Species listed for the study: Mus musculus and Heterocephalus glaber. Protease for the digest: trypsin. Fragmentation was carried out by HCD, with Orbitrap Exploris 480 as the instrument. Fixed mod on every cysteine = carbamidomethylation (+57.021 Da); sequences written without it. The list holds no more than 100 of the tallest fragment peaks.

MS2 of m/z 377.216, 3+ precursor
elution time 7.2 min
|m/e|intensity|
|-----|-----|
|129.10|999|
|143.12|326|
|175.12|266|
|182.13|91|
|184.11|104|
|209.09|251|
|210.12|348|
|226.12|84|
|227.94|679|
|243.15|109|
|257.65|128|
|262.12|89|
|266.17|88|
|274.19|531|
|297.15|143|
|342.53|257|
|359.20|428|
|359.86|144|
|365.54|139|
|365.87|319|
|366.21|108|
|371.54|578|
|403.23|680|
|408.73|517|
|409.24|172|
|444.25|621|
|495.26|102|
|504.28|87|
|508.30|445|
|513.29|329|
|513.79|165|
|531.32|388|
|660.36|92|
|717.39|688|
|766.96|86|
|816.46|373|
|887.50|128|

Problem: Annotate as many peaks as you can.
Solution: y1 175.12 | b2-NH3 226.12 | b2 243.15 | y4-NH3++ 257.65 | y4++ 266.17 | y2 274.19 | b3-NH3 297.15 | y6++ 359.20 | p-NH3+++ 371.54 | y3 403.23 | y7++ 408.73 | y8++ 444.25 | y9++ 508.30 | y4 531.32 | y6 717.39 | y7 816.46 | y8 887.50

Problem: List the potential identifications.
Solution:
- NKAVGEKEVR (confidence 99%)

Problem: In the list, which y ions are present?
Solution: y1, y2, y3, y4, y6, y7, y8 and y9.